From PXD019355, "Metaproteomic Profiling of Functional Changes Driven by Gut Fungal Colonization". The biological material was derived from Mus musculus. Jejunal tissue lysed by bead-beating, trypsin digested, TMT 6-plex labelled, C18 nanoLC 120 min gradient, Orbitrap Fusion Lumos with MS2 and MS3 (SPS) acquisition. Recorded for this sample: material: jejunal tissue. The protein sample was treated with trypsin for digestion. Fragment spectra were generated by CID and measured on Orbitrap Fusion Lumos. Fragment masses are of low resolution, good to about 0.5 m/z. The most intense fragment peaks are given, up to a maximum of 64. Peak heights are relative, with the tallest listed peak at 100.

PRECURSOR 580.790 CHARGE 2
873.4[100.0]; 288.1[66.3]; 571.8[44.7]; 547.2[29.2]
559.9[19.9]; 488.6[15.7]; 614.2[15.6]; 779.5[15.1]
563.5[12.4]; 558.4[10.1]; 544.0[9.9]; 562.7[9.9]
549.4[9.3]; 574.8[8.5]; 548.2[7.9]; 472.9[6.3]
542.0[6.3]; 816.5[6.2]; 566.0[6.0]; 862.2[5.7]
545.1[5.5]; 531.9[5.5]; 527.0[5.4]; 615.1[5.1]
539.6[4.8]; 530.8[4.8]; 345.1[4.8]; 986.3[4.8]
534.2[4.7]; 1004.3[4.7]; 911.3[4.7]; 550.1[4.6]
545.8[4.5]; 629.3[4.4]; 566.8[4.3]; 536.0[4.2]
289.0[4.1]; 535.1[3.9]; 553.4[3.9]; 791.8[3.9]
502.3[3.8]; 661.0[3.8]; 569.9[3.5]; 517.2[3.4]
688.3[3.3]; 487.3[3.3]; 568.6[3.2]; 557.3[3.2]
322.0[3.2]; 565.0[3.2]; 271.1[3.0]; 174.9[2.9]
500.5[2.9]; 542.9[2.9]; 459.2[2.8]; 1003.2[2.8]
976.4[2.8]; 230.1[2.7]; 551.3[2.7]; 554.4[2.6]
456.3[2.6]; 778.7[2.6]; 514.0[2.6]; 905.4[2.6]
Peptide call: [+229.1629]-DSDNPDLR
Reliability: 90%
Theoretical neutral mass: 1159.5672 Da
Matched intensity: 49%
Bonds covered: 3 of 7
Measured neutral mass: 1159.565 Da
Termini: one end was not made by the enzyme
Ion assignments: b6 (873.4); y2 (288.1); precursor-H2O²⁺ (571.8); b3 (547.2); y5 (614.2); b3 isotope (548.2); y7 (816.5); y5 isotope (615.1); b1 (345.1)